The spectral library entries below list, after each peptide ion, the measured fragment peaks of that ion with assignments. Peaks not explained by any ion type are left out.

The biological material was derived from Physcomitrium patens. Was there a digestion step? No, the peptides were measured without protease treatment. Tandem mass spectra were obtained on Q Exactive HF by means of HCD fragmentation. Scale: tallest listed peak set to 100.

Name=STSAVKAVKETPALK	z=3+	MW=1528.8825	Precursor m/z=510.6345
#Peak m/z,Height,assignment
129.102,15,y1-H2O+
130.086,3,y1-NH3+
147.113,7,y1+
159.077,2,internal SA
161.092,24,a2+
171.077,7,b2-H2O+
189.087,24,b2+
258.109,5,b3-H2O+
260.197,3,y2+
393.740,4,y7++
428.287,7,y4+
447.942,9,y13+++
481.624,8,y14+++
481.959,9,y14+++ iso1
504.632,15,precursor-H2O+++
529.335,5,y5+
542.841,8,y10++
592.374,15,y11++
627.893,20,y12++
640.365,2,y6-H2O+
658.377,10,y6+
662.403,5,y13-H2O++
671.409,100,y13++
721.932,6,y14++
744.425,3,b8+
786.471,7,y7+
885.539,5,y8+
956.575,9,y9+
END
Assignment confidence: secure, 99%